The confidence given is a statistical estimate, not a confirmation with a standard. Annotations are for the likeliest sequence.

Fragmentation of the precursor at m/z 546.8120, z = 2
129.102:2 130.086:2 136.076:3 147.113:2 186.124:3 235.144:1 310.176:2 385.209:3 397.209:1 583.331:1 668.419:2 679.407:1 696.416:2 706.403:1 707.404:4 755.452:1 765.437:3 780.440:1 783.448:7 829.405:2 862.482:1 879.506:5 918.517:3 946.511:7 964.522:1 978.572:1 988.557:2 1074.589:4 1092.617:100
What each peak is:
m/z 129.102: y1-H2O
m/z 130.086: y1-NH3
m/z 136.076: Y immonium
m/z 147.113: y1
m/z 186.124: a2
m/z 310.176: y2
m/z 397.209: y3
m/z 583.331: b5
m/z 668.419: a6
m/z 696.416: b6
m/z 755.452: a7
m/z 765.437: b7-H2O
m/z 780.440: y6
m/z 783.448: b7
m/z 862.482: y7-NH3
m/z 879.506: y7
m/z 918.517: a8
m/z 946.511: b8
m/z 978.572: y8
m/z 1092.617: parent
Matches:
* NVVRNISYK, very high, 99%
Modified residues: none
Chemical formula: C48H81N15O14
Error: +0.6 ppm
Bond coverage: 7 of 8
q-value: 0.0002
Source protein: Proteasome subunit beta type-9 (PSMB9, P28065)
Taxon: Homo sapiens
Observed mass: 1091.609 Da
Residues the ladder does not order: R4-N5

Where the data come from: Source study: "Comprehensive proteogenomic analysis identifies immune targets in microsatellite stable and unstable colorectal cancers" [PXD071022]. The sample originates from Homo sapiens. The sample: material: primary tumor tissue (colon); clinical group: colorectal adenocarcinoma; extract: HLA class I peptides (W6/32 immunoprecipitation). No protease was added before measurement. Analysis was carried out on Orbitrap Ascend.